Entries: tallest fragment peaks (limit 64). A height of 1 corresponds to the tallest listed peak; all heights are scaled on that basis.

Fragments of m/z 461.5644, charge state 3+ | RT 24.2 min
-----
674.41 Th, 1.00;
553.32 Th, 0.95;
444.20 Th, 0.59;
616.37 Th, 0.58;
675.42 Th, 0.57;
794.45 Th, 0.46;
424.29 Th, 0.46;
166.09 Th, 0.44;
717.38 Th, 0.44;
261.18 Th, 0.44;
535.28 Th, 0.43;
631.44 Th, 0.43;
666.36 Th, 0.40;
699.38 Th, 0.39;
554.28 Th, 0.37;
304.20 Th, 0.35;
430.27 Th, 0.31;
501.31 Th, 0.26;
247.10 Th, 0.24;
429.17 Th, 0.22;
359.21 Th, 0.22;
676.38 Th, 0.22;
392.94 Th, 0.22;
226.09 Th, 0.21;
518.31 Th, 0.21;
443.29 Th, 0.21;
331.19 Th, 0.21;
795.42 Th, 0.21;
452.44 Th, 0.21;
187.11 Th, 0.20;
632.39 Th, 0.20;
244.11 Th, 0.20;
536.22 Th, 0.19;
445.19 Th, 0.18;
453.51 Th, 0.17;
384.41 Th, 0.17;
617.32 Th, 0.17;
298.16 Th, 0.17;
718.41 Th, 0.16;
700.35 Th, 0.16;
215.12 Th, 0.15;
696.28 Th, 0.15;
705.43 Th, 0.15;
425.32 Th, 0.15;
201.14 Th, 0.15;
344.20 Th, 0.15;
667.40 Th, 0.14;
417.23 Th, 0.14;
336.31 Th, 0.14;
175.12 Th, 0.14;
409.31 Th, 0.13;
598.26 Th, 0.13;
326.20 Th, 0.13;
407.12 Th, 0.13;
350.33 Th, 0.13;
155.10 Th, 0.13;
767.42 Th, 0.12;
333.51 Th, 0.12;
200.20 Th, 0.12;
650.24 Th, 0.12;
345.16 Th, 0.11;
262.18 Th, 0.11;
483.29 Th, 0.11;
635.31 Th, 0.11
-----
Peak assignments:
261.18,y2 +NK
424.29,y3 +Y
553.32,y4 +E
666.36,y5 +L
767.42,y6 +T
384.41,y6++
200.20,b2 +KA
430.27,b4 +TE
501.31,b5 +A
616.37,b6 +D
717.38,b7 +T
359.21,b7++
483.29,b5-H2O
350.33,b7-H2O++
425.32,y3 isotope
554.28,y4 isotope
617.32,b6 isotope
667.40,y5 isotope
718.41,b7 isotope
Assignment: KATEADTLEYNK
Confidence: 99%
Modifications: none
Elemental formula: C59H95N15O23
Monoisotopic mass: 1381.6725 Da
Mass error: -0.8 ppm
Residues whose order the peaks leave open: K1-A2, T3-E4, N11-K12

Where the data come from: Pooled cell aggregates bead-beaten, 30 kDa filter washed, FASP with DTT/iodoacetamide and trypsin; nanoLC C18 30 min gradient, Orbitrap Fusion Lumos positive ESI data-dependent acquisition, label-free. The digest was prepared with trypsin. The fragmentation method was HCD, and the measurements were made on Orbitrap Fusion Lumos. Fragment m/z values are accurate only to about 0.5.